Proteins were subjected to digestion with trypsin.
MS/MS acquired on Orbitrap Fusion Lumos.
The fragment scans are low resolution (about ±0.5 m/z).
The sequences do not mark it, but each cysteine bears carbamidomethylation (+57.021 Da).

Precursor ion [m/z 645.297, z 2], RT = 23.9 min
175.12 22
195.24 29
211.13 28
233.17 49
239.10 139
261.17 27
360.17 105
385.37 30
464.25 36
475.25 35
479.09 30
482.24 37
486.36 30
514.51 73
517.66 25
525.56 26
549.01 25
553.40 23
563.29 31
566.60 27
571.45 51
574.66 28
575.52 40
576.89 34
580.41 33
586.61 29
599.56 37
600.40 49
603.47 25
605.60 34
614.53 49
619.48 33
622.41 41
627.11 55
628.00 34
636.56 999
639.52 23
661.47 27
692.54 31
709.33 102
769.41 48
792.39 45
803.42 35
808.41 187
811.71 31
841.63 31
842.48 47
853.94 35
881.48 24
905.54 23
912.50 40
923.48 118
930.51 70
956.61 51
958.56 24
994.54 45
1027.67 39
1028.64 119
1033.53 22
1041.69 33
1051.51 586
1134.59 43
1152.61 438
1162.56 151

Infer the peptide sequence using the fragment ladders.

The neutral mass is 1288.579 Da for the 2+ precursor at m/z 645.297.

y series, C-terminal end first, starting from the mass of water plus a proton (19.018):
y1 175.12: +156.10 = R
y3 360.17: +185.05 = a gap (could be A + N, or G + K/Q, in either order)
y4 475.25: +115.08 = D
y5 622.41: +147.16 = F
y6 709.33: +86.92 = S
y7 808.41: +99.08 = V
y8 923.48: +115.07 = D
y9 994.54: +71.06 = A
y10 1051.51: +56.97 = G
y11 1152.61: +101.10 = T
Last y ion to whole peptide (MH+): 136.98 = H

Series: b; read from: N-terminus; start: a proton (1.007):
b2 239.10: +238.09 = a gap (could be H + T, in either order)
b? 482.24: +243.14 = a gap (could be D + K/Q, or E + N, or G + W, or R + S, in either order)
b? 930.51: +448.27 = an unread stretch
Delta (MH+ - H2O - last b): 341.07 = an unread stretch

Together the steps give HTGADVSFD(185.05 Da)R, with each open stretch written as its mass.

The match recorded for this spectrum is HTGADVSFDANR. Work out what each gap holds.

185.05 = AN (calculated 185.080)
Its calculated mass is 1288.580 Da, and the precursor gives 1288.579.

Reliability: firm, 99%
Interpreted peaks: 175.12: y1, 211.13: a2, 239.10: b2, 360.17: y3, 464.25: b5-H2O, 475.25: y4, 482.24: b5, 563.29: b6-H2O, 576.89: y11++, 622.41: y5, 636.56: p-H2O++, 709.33: y6, 808.41: y7, 905.54: y8-H2O, 912.50: b9-H2O, 923.48: y8, 930.51: b9, 994.54: y9, 1033.53: y10-H2O, 1051.51: y10, 1134.59: y11-H2O, 1152.61: y11